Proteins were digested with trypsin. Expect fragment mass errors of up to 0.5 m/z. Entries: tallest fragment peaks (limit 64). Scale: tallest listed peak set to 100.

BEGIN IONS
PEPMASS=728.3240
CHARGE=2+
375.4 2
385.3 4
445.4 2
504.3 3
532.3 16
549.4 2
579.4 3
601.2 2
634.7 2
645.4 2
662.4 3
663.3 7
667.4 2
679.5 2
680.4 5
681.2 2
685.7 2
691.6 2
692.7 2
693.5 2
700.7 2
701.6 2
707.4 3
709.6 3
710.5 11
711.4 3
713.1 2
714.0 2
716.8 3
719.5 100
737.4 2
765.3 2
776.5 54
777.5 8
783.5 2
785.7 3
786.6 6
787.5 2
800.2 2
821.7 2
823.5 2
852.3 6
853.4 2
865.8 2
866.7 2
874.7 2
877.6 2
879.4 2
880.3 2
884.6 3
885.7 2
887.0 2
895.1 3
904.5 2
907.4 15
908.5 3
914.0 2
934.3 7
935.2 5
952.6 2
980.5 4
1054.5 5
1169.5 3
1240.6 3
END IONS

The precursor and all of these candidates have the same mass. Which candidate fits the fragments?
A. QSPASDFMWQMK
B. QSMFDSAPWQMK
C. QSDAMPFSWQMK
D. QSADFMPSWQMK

D, that is, QSADFMPSWQMK. Number of matched b and y ions: 1 for A, 1 for B, 4 for C and 8 for D.

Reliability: firm
What each peak is: 719.5 is prec-H2O(2+); 776.5 is y6; 532.3 is b5-NH3; 907.4 is y7; 663.3 is b6-NH3; 1054.5 is y8; 680.4 is b6; 385.3 is b4-NH3; 908.5 is y7+i; 1169.5 is y9; 1240.6 is y10; 549.4 is b5; 681.2 is b6+i